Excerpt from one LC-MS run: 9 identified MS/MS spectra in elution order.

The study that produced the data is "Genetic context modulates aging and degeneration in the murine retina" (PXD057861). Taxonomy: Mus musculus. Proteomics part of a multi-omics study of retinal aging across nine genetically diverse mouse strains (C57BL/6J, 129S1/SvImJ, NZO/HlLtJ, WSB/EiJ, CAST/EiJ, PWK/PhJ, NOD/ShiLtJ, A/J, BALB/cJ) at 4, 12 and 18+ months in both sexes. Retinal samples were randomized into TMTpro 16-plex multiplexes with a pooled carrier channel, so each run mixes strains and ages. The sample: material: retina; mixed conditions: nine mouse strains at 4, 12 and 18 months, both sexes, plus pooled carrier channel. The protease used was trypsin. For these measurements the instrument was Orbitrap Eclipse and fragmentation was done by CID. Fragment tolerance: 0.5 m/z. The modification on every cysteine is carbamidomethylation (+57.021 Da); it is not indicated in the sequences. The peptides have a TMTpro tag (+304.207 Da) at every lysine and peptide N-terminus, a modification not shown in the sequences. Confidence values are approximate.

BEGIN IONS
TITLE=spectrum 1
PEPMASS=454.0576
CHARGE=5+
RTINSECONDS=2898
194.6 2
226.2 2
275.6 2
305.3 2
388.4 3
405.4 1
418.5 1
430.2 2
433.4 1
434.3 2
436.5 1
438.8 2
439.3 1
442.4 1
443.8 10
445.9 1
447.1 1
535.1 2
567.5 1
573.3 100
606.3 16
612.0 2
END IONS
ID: VGSLDNAHHVPGGGNVK - high
Mods: only the fixed ones | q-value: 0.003 | From protein: Microtubule-associated protein 2 (Map2, P20357)
Peak assignments: b15^3 = 573.3, b16^3 = 606.3

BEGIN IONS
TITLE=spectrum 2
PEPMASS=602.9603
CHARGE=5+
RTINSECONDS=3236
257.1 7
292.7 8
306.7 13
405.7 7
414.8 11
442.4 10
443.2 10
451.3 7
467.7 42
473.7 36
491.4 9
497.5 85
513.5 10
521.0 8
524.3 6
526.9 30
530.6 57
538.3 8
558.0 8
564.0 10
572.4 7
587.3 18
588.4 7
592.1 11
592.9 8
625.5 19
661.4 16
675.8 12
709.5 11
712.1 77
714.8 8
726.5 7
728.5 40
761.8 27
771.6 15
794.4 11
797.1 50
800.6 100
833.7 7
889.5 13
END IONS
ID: HAVSEGTKAVTKYTSSK - very high
Mods: only the fixed ones | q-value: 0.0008
Peak assignments: y1 = 451.3, y2 = 538.3, y3 = 625.5, y4 = 726.5, y5 = 889.5, y6^2 = 661.4, y7^2 = 712.1, y8^2 = 761.8, y9^2 = 797.1, y13^3 = 771.6, y15^3 = 833.7, b1 = 442.4, b2 = 513.5, b2^2 = 257.1, b3^2 = 306.7, b5^2 = 414.8, b8^3 = 473.7, b9^3 = 497.5, b10^3 = 530.6, y4-17 or y11^3 = 709.5, y14^3 or a5 = 800.6

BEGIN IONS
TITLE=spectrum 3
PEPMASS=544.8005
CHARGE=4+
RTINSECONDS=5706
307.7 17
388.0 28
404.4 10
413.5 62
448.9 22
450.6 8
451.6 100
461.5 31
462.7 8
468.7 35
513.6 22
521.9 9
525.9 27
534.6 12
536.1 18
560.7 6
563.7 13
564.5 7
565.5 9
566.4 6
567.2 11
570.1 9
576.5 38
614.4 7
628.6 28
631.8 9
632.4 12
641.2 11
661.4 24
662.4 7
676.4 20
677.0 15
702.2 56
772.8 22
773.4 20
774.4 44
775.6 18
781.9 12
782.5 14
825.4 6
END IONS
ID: VAEGIFETEAPGGYK - very high
Mods: only the fixed ones | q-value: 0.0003 | From protein: Glyoxalase domain-containing protein 4 (Glod4, Q9CPV4)
Peak assignments: y1 = 451.6, y2 = 614.4, y2^2 = 307.7, y5 = 825.4, y5^2 = 413.5, y6^2 = 448.9, y7^2 = 513.6, y8^2 = 563.7, y9^2 = 628.6, y10^2 = 702.2, b1 = 404.4, b4 = 661.4, b5 = 774.4, b6^2 = 461.5, b7^2 = 525.9, b9^2 = 641.2, b10^2 = 676.4, b13^2 = 781.9, b8^2 or a3 = 576.5, b4 isotope = 662.4, b5 isotope = 775.6

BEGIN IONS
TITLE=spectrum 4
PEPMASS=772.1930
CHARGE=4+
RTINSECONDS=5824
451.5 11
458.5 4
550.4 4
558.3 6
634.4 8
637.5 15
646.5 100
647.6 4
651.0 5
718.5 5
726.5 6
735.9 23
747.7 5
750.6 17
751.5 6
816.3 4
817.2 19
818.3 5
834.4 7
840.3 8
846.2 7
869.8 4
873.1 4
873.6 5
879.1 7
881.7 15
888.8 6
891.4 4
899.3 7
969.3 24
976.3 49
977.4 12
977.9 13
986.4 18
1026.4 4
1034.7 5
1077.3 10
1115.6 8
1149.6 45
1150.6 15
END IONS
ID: LTDISVTDPEKYPHMLSVK - very high
Mods: only the fixed ones | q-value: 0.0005 | From protein: U6 snRNA-associated Sm-like protein LSm2 (Lsm2, O35900)
Peak assignments: y1 = 451.5, y2 = 550.4, y3 = 637.5, y4 = 750.6, y5 = 881.7, y7 = 1115.6, y11^2 = 969.3, y11^3 = 646.5, y13^2 = 1077.3, b3 = 634.4, b4 = 747.7, b5 = 834.4, b8 = 1149.6, b12^2 = 986.4, b14^3 = 735.9, b16^3 = 817.2, y4 isotope = 751.5, b8 isotope = 1150.6

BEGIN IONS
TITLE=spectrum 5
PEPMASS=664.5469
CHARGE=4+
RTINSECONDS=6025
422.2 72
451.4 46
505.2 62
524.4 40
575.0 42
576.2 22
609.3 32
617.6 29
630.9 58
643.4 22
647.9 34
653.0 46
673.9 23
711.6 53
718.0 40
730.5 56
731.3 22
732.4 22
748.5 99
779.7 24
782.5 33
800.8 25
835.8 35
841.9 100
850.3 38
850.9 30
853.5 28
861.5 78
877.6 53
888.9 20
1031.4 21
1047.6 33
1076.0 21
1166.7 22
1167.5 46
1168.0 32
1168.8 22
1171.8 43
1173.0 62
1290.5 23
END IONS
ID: DNLTLWTSENQGDEGDAGEGEN - high
Mods: only the fixed ones | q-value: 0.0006 | From protein: 14-3-3 protein beta/alpha (Ywhab, Q9CQV8)
Peak assignments: y5 = 505.2, b4 = 748.5, b5 = 861.5, b6 = 1047.6, b17^2 = 1076.0, y17-18^2 = 888.9, b4-18 = 730.5, y11-18 or b16-18^2 = 1031.4

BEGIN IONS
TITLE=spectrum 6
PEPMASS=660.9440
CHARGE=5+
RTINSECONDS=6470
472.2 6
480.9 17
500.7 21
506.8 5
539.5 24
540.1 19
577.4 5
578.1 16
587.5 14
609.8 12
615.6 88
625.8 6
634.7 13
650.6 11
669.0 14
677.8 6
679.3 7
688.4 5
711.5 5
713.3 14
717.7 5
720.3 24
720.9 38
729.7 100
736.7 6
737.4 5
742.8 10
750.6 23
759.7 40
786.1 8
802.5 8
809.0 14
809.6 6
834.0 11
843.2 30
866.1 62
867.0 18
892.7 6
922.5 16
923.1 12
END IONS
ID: ADHQPLTEASYVNLPTIALCNTDSPLR - high
Mods: only the fixed ones | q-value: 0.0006 | From protein: Small ribosomal subunit protein uS2 (Rpsa, P14206)
Peak assignments: y4 = 472.2, y5 = 587.5, y6 = 688.4, y7 = 802.5, y13^2 = 729.7, y14^2 = 786.1, y15^2 = 843.2, y16^2 = 892.7, b11^2 = 759.7, b12^2 = 809.0, b13^2 = 866.1, b14^2 = 922.5

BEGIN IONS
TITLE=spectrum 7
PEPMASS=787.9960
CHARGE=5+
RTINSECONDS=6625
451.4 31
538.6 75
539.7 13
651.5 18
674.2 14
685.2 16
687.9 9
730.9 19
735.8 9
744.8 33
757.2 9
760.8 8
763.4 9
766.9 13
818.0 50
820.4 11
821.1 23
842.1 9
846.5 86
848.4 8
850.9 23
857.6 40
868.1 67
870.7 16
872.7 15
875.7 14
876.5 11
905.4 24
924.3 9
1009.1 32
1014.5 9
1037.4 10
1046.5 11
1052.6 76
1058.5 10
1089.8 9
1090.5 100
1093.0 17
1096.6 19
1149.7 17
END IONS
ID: ESESCDCLQGFQLTHSLGGGTGSGMGTLLISK - high
Mods: only the fixed ones | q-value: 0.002
Peak assignments: y1 = 451.4, y2 = 538.6, y3 = 651.5, y23^3 = 842.1, y20^2 or y29^3 = 1096.6, y2 isotope = 539.7

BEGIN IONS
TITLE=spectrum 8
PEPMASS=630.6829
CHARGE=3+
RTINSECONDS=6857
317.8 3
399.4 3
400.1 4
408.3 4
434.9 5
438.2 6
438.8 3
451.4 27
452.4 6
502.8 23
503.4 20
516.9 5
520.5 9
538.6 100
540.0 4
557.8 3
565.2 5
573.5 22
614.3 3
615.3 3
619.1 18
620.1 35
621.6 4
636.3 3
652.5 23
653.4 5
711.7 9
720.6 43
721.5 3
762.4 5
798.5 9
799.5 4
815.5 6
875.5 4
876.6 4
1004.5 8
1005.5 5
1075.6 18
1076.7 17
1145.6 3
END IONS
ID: FYFLEAYNSK - very high
Mods: only the fixed ones | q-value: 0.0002 | From protein: DNA (cytosine-5)-methyltransferase 1 (Dnmt1, P13864)
Peak assignments: y1 = 451.4, y3 = 652.5, y4 = 815.5, y4^2 = 408.3, b3 = 762.4, b4 = 875.5, b5 = 1004.5, b5^2 = 502.8, b6 = 1075.6, b7^2 = 620.1, b9^2 = 720.6, y2-18 = 520.5, y4-17 = 798.5, y5-18^2 = 434.9, b6^2 or y2 = 538.6, b9-18^2 or y9-17^2 = 711.7, y3 isotope = 653.4, y4-17 isotope = 799.5, b5 isotope = 1005.5

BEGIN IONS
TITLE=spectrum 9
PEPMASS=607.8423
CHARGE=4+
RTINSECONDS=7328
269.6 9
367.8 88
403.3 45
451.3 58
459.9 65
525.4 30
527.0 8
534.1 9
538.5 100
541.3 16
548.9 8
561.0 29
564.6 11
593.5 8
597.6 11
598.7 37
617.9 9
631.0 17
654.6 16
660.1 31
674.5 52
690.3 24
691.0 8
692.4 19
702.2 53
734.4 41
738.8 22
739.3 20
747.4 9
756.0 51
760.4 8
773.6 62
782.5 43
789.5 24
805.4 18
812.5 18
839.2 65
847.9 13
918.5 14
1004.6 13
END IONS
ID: SSVNLLMANLESMPVSK - very high
Mods: only the fixed ones | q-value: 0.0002 | From protein: Calcium-dependent secretion activator 1 (Cadps, Q80TJ1)
Peak assignments: y1 = 451.3, y2 = 538.5, y4 = 734.4, y4^2 = 367.8, y7^2 = 541.3, y10^2 = 690.3, y11^2 = 756.0, y12^2 = 812.5, b4 = 692.4, b5 = 805.4, b6 = 918.5, b8^2 = 561.0, b9^2 = 617.9, b10^2 = 674.5, b11^2 = 738.8, b12^2 = 782.5, b13^2 = 847.9, b12-18^2 = 773.6, b13-18^2 = 839.2, y11-17^2 or y11-18^2 = 747.4